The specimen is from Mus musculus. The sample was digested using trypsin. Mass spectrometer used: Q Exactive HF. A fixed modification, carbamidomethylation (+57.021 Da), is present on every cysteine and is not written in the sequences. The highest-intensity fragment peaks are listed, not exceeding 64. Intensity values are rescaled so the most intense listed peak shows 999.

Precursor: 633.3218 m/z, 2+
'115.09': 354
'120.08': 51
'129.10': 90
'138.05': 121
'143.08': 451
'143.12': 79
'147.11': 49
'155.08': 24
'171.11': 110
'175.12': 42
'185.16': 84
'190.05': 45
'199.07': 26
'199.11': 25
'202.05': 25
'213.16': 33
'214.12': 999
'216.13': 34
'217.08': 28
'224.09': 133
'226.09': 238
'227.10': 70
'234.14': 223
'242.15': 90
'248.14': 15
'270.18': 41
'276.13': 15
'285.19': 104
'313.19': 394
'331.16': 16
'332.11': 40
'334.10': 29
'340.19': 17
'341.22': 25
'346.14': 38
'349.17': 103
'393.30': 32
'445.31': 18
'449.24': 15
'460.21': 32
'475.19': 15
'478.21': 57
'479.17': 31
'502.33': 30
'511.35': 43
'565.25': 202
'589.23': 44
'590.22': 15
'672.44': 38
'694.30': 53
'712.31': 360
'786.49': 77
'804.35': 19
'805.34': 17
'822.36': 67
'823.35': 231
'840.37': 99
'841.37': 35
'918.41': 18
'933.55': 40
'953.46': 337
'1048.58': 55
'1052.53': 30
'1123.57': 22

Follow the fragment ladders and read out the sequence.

Precursor record: m/z 633.3218 | charge 2+ | neutral mass 1264.629 Da.

Beginning at water plus a proton (19.018), read the y ions from the C-terminus:
y1 147.11: +128.09 = K
y2 234.14: +87.03 = S
y3 349.17: +115.03 = D
y4 478.21: +129.04 = E
y5 565.25: +87.04 = S
y6 712.31: +147.06 = F
y7 840.37: +128.06 = Q
y8 953.46: +113.09 = L/I
y9 1052.53: +99.07 = V
y10 1123.57: +71.04 = A
Intact peptide (MH+) less the final y ion: 142.07 = a gap consistent with A + A

The b series is read from the N-terminus and starts from a proton (1.007):
b ion 143.08: +142.07 = a gap consistent with A + A
b ion 214.12: +71.04 = A
b ion 313.19: +99.07 = V

Reading, N- to C-terminus: (142.07 Da)AVLQFSEDSK (unresolved stretches are given as masses). I and L are not distinguished.

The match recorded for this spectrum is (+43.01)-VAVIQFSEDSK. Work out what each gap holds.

142.07 Da is (+43.01)-V, whose residues add up to 142.074.
The peptide's calculated mass is 1264.630 Da.

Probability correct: 90%
Fragment assignments: 214.12 (b2) | 143.08 (b1) | 313.19 (b3) | 712.31 (y6) | 115.09 (a1) | 953.46 (y8) | 823.35 (y7-NH3) | 234.14 (y2) | 565.25 (y5) | 171.11 (int(AV)) | 285.19 (a3) | 349.17 (y3) | 840.37 (y7) | 129.10 (y1-H2O) | 242.15 (int(IQ)) | 185.16 (int(VI-CO)) | 143.12 (int(AV-CO)) | 822.36 (y7-H2O) | 478.21 (y4) | 694.30 (y6-H2O) | 120.08 (immonium F) | 147.11 (y1) | 332.11 (int(SED)) | 216.13 (y2-H2O) | 213.16 (int(VI)) | 460.21 (y4-H2O) | 479.17 (int(FSED)) | 1052.53 (y9) | 217.08 (int(SE)) | 199.07 (int(SE-H2O)) | 1123.57 (y10) | 331.16 (y3-H2O) | 276.13 (int(QF)) | 248.14 (int(QF-CO))